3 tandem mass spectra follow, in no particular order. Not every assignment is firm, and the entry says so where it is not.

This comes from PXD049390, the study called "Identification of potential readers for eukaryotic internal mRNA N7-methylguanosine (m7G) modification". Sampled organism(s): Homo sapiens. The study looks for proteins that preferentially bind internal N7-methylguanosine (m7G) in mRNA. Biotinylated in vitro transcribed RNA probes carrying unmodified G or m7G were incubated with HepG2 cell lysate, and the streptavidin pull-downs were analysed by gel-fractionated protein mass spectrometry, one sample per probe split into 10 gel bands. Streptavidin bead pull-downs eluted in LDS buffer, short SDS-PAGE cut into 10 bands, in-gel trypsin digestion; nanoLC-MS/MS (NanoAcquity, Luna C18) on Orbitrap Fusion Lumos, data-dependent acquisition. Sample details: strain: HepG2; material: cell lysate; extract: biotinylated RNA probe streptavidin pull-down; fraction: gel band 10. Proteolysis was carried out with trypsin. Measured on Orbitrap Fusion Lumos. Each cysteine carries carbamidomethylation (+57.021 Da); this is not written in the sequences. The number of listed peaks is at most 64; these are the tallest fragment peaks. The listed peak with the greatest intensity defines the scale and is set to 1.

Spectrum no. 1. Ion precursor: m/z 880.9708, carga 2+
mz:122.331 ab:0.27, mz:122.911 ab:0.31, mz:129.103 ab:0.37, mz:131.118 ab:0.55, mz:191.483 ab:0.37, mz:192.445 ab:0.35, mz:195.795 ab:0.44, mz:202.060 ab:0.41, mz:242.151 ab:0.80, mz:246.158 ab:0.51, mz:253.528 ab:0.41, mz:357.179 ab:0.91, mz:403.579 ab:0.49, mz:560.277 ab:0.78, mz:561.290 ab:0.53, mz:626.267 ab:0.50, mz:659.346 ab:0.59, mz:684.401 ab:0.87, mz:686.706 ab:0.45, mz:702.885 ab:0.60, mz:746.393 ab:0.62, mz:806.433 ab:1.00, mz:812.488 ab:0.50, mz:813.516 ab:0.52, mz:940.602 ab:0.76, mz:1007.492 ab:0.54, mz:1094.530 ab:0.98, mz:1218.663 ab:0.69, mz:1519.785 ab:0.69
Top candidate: IQDWYDKKGPAAIQK
P(correct): 0.90
Peak labels: 129.103 (y1-H2O), 242.151 (b2), 357.179 (b3), 684.401 (y7), 702.885 (y12(2+)), 812.488 (y8), 940.602 (y9), 1218.663 (y11), 1519.785 (y13)

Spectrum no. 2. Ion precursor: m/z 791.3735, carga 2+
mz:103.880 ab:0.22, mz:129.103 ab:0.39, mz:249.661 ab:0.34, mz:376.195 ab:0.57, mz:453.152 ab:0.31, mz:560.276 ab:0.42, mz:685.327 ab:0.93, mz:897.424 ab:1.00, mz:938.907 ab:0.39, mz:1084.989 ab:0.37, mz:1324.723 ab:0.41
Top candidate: HLPDYRDPPDGSGR
P(correct): 0.60
Peak labels: 376.195 (y4), 685.327 (y7), 897.424 (b7)

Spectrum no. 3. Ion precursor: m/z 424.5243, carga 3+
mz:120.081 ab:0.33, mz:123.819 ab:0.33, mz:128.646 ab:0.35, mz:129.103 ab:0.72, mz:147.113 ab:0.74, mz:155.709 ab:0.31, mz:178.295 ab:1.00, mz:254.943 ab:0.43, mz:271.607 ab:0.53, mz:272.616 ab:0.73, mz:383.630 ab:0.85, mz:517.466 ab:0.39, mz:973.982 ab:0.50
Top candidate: KPYVCMECGK
P(correct): 0.45
Peak labels: 129.103 (y1-H2O), 147.113 (y1), 383.630 (y6-H2O(2+))